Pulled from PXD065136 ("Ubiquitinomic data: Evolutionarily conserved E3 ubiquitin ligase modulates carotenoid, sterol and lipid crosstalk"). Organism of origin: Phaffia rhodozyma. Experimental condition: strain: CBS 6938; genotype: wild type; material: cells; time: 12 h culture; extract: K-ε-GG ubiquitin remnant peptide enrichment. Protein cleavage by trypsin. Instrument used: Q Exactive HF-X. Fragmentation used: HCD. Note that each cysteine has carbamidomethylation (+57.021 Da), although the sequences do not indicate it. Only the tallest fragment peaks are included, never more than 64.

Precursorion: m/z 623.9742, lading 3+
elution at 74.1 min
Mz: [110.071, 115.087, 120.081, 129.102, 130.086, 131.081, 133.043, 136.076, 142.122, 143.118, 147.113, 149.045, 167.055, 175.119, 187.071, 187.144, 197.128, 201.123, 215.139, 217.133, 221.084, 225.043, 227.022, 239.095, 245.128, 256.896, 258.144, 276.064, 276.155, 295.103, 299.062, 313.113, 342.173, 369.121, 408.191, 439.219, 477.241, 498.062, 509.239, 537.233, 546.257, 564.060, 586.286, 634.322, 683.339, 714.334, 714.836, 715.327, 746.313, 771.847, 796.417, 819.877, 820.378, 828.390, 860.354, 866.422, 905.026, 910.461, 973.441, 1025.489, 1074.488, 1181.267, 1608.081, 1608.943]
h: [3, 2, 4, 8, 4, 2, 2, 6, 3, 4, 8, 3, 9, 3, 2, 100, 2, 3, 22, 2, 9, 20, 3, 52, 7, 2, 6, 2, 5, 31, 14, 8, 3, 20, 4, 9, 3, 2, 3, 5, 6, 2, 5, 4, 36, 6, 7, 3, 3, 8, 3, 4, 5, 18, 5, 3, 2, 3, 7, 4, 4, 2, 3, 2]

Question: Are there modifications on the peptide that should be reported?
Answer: No.

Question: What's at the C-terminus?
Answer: Lysine, i.e. K.

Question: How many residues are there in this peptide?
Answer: It has 15 residues.

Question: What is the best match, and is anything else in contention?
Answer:
- TILDCNKDNIPFYEK | 99%

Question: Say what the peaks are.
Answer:
120.081 F immonium
129.102 y1-H2O
130.086 y1-NH3
133.043 C(cam) immonium
136.076 Y immonium
147.113 y1
187.144 a2
197.128 b2-H2O
215.139 b2
217.133 internal PF-CO
245.128 internal PF
258.144 y2-H2O
276.064 internal DC
276.155 y2
342.173 y5(2+)
408.191 internal PFY
439.219 y3
537.233 internal PFYE
586.286 y4
634.322 y10(2+)
683.339 y5
714.334 y11(2+)
714.836 y11(2+) iso1
771.847 y12(2+)
796.417 y6
819.877 y13-NH3(2+)
820.378 y13-NH3(2+) iso1
828.390 y13(2+)
910.461 y7
1025.489 y8
1074.488 b9

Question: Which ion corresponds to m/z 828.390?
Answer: The peak at m/z 828.390 is y13(2+): the last 13 residues (LDCNKDNIPFYEK), charge 2+.

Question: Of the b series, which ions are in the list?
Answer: b2 and b9.